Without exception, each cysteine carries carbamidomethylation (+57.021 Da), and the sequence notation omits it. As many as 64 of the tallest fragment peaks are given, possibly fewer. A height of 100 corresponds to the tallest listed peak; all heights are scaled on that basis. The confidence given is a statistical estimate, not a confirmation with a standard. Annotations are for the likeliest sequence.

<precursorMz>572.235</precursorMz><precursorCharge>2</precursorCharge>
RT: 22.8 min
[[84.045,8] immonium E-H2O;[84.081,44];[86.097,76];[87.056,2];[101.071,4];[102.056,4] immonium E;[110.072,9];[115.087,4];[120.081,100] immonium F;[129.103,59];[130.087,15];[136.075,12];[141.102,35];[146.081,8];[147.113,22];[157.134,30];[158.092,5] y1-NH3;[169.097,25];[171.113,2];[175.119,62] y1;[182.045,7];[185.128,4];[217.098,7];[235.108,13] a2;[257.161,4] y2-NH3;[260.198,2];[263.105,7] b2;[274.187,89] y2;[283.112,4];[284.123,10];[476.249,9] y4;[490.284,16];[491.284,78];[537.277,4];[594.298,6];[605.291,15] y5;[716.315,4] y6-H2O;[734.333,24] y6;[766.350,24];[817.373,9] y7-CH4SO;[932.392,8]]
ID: FDM(+15.99)EESDVR (prob. 0.99)
Chemical formula: C46H70N12O20S
Calculated monoisotopic mass: 1142.4550 Da
Share of listed intensity explained: 41%
Cleavages seen: 6 of 8
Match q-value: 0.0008
Protein: Eukaryotic translation initiation factor 3 subunit 8 (LMXM_36_6980, E9AUD5)
Position in protein: 633-641
Taxon: Leishmania mexicana

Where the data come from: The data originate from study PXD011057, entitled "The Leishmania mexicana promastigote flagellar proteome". The sample was obtained from Leishmania mexicana MHOM/GT/2001/U1103. The study defines the protein composition of the Leishmania mexicana promastigote flagellum. Promastigotes were deflagellated by calcium shock and mechanical shearing; isolated flagella and deflagellated cell bodies were each split into detergent-soluble and detergent-insoluble fractions, and the four fractions were compared by label-free spectral index quantitation (SINQ) to find proteins enriched in each. Sample conditions: run type: fraction series; time: promastigote stage; material: deflagellated cell bodies; extract: detergent-soluble (1% octylglucoside supernatant); fraction: gel slice 3. Enzyme: trypsin. Instrument for these spectra: Q Exactive.